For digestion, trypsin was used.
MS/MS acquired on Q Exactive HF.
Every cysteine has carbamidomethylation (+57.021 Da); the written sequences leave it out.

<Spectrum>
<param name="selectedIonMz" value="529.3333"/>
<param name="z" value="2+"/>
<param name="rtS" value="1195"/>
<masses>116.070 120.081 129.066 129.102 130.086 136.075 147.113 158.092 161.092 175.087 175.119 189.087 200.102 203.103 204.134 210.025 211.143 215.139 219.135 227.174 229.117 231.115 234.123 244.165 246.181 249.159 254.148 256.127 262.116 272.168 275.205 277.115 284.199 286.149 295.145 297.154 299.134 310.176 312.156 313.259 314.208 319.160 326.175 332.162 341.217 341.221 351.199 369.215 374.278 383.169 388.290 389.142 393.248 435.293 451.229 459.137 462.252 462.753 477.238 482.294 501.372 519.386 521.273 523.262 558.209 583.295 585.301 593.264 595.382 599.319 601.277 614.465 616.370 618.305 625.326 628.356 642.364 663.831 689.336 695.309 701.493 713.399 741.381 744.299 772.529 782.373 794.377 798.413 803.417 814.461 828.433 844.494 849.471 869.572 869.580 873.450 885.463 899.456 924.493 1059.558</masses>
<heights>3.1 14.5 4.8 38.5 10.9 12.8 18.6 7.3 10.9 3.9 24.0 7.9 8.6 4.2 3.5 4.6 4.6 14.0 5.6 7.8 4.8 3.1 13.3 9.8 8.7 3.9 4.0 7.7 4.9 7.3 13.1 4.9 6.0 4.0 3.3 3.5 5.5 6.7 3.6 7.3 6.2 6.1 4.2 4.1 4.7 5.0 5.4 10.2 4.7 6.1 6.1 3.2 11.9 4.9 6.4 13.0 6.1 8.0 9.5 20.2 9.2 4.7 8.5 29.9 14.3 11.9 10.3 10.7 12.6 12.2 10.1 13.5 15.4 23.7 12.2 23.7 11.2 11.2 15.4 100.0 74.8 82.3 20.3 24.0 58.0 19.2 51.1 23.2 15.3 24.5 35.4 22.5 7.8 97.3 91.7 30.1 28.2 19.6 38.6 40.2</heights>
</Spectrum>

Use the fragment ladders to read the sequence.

The precursor's neutral mass is 1056.652 Da, given m/z 529.3333 and charge 2+.

Starting from water plus a proton (19.018), the y series reads from the C-terminus:
y1 147.113: +128.095 = K
y2 275.205: +128.092 = K
y3 388.290: +113.085 = L/I
y4 501.372: +113.082 = L/I
y5 614.465: +113.093 = L/I
y6 701.493: +87.028 = S
y7 772.529: +71.036 = A
y8 869.580: +97.051 = P
Whole peptide (MH+) minus the last y ion: 188.08 = a mass that would fit G + M, or S + T

Result: [188.08]PASLLLKK, incomplete where a mass is shown. Mass does not tell L from I, so L stands for either.

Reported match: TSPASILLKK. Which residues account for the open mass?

- TS: calculated 188.080, observed 188.08
Whole peptide: calculated 1056.654 Da, measured 1056.652.

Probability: 99%
Identified fragments: {"129.10": "y1-H2O", "130.09": "y1-NH3", "147.11": "y1", "161.09": "a2", "189.09": "b2", "275.21": "y2", "388.29": "y3", "435.29": "y8^2+", "501.37": "y4", "614.47": "y5", "701.49": "y6", "772.53": "y7", "869.58": "y8"}